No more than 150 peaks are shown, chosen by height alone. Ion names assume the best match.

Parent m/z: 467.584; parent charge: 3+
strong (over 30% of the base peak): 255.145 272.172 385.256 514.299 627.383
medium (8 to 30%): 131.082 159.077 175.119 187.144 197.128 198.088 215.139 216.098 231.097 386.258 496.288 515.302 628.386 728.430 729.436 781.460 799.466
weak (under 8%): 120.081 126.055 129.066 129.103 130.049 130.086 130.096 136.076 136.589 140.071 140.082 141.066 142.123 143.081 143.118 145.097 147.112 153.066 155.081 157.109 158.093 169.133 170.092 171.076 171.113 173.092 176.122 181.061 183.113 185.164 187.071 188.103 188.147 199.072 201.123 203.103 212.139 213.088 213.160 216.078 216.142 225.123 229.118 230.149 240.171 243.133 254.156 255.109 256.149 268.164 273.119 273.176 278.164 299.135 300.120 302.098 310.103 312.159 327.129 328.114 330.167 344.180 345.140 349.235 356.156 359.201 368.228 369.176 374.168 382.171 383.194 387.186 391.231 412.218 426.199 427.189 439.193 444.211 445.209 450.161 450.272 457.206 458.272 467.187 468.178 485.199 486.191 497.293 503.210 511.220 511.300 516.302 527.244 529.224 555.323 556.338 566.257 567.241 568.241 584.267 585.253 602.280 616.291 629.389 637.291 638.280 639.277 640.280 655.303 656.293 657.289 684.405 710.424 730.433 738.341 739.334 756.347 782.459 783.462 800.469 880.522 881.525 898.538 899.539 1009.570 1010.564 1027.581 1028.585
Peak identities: y1 +R = 175.119; y2 +P = 272.172; y2^2 = 136.589; y3 +L = 385.256; y4 +E = 514.299; y5 +I = 627.383; y6 +T = 728.430; y7 +A = 799.466; y8 +V = 898.538; y9 +E = 1027.581; b2 +GT = 159.077; b3 +N = 273.119; b4 +T = 374.168; b5 +E = 503.210; b6 +V = 602.280; y1-18 = 157.109; y1-17 = 158.093; y2-17 = 255.145; y3-17 = 368.228; y4-18 = 496.288; y6-18 = 710.424; y7-18 = 781.460; y7-18^2 = 391.231; y8-18 = 880.522; y9-18 = 1009.570; b2-18 = 141.066; b3-18 = 255.109; b4-18 = 356.156; b5-18 = 485.199; b6-18 = 584.267; b6-17 = 585.253; b7-18 = 655.303; b7-17 = 656.293; b8-18 = 756.347; a2 = 131.082; int. VA-28 = 143.118; int. AT-28 = 145.097; int. AT-18 = 155.081; int. VA = 171.113; int. AT = 173.092; int. TI-28 = 187.144; int. TN-28 = 188.103; int. TI-18 = 197.128; int. TN-18 = 198.088; int. EV-28 = 201.123; int. TE-28 = 203.103; int. TE-18 = 213.088; int. TI = 215.139; int. TN = 216.098; int. IE-18 = 225.123; int. EV = 229.118; int. TE = 231.097; int. IE = 243.133; int. NTE-18 = 327.129; int. TEV = 330.167; int. TIE = 344.180; int. NTE = 345.140; int. NTEV = 444.211; y1+i = 176.122; int. TI-28+i = 188.147; int. TI+i = 216.142; y2-17+i = 256.149; y2+i = 273.176; y3+i = 386.258; y4-18+i = 497.293; y4+i = 515.302; y4+2i = 516.302; y5+i = 628.386; y5+2i = 629.389; y6+i = 729.436; y6+2i = 730.433; y7-18+i = 782.459; y7-18+2i = 783.462; y7+i = 800.469; y8-18+i = 881.525; y8+i = 899.539; y9-18+i = 1010.564; y9+i = 1028.585
Top candidate: GTNTEVATIELPR
Match confidence: 99%
Mods: none; Intensity explained: 81%; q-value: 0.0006

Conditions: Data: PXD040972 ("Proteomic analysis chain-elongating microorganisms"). Recorded for this sample: organism: Clostridium kluyveri-dominated enrichment culture; material: cell pellet; medium: mineral medium. The proteins were cleaved with trypsin. Acquisition: HCD on Q Exactive.